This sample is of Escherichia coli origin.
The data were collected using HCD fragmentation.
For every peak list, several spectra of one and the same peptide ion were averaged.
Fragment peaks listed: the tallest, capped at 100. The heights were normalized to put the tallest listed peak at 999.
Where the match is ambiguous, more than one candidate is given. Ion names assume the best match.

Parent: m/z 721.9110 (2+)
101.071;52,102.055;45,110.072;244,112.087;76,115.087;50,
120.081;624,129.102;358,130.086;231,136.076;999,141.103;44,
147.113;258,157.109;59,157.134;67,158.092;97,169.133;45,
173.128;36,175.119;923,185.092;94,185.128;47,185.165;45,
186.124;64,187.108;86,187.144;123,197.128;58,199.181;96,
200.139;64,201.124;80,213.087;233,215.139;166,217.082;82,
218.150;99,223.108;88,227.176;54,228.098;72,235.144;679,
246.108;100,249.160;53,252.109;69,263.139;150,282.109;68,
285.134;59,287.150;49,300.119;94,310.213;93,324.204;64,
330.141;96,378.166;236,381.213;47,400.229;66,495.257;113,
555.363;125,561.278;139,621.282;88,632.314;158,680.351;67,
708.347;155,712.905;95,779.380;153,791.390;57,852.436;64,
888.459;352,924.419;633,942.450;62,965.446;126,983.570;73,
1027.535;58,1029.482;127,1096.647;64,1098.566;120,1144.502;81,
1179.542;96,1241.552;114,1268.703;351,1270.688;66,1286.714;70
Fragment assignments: y1 (175.12); y8 (888.46); b12 (1268.70); b2 (215.14); b5 (555.36); a2 (187.14); y10-NH3 (1098.57); y1-NH3 (158.09); y3-NH3 (330.14); p-H2O++ (712.91); b3-H2O (310.21); R-NH3 immonium (112.09); b9 (983.57); b10 (1096.65); y1-H2O (157.11); b2-H2O (197.13); y9-NH3 (1027.54)
Proposed peptide: LTIARPSMLLGDR
Match confidence: 99%
Calculated mass: 1441.8075 Da | Intensity explained: 26% | Taxon: Escherichia coli